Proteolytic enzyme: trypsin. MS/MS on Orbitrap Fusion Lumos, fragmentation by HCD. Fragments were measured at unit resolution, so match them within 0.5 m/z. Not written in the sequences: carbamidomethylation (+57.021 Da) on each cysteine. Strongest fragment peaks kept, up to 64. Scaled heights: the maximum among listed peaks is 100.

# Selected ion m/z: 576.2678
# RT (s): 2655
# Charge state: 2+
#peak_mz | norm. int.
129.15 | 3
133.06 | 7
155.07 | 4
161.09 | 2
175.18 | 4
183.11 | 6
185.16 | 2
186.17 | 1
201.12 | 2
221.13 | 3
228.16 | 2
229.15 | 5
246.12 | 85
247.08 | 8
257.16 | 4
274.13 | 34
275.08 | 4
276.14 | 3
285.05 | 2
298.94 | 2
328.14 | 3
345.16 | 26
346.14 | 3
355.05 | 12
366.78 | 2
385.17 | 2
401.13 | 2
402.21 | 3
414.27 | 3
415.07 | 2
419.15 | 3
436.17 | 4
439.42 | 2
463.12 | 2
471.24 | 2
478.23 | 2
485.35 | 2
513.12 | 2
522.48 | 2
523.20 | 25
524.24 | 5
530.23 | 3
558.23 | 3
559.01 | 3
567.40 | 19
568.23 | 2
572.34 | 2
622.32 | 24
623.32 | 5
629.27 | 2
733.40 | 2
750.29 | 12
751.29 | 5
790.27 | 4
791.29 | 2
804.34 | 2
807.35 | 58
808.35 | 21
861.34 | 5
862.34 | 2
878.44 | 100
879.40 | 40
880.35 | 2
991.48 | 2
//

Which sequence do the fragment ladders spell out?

The neutral mass calculated from the precursor m/z 576.2678 and charge 2+ is 1150.521 Da.

y ladder from the C-terminus, baseline water + proton = 19.018:
y1 175.18: +156.16 = R
y2 276.14: +100.96 = T
y3 436.17: +160.03 = C(+57.02)
y4 523.20: +87.03 = S
y5 622.32: +99.12 = V
y6 750.29: +127.97 = K/Q
y7 807.35: +57.06 = G
y8 878.44: +71.09 = A
From the last y ion to the whole peptide (MH+): 273.09 = a gap consistent with C(+57.02) + L/I, or S + W

The b ladder begins at 1.007 (a proton) and is read from the N-terminus:
b2 274.13: +273.12 = a gap consistent with C(+57.02) + L/I, or S + W
b3 345.16: +71.03 = A
b4 402.21: +57.05 = G
b5 530.23: +128.02 = K/Q
b6 629.27: +99.04 = V

Sequence with mass gaps: (273.12 Da)AG(K/Q)VSCTR.

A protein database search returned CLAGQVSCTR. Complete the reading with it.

Gap 273.12 -> C[Carbamidomethyl]L (273.115)
The peptide's calculated mass is 1150.522 Da.

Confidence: firm, 99%
Peak assignments: a1 133.06 | y1 175.18 | a2 246.12 | b2 274.13 | y2 276.14 | b3-17 328.14 | b3 345.16 | b4 402.21 | y3-17 419.15 | y3 436.17 | y4 523.20 | y4 13C 524.24 | b5 530.23 | precursor-18(2+) 567.40 | y5 622.32 | y5 13C 623.32 | b6 629.27 | y6 750.29 | y6 13C 751.29 | y7-17 790.27 | y7-17 13C 791.29 | y7 807.35 | y7 13C 808.35 | y8-17 861.34 | y8-17 13C 862.34 | y8 878.44 | y8 13C 879.40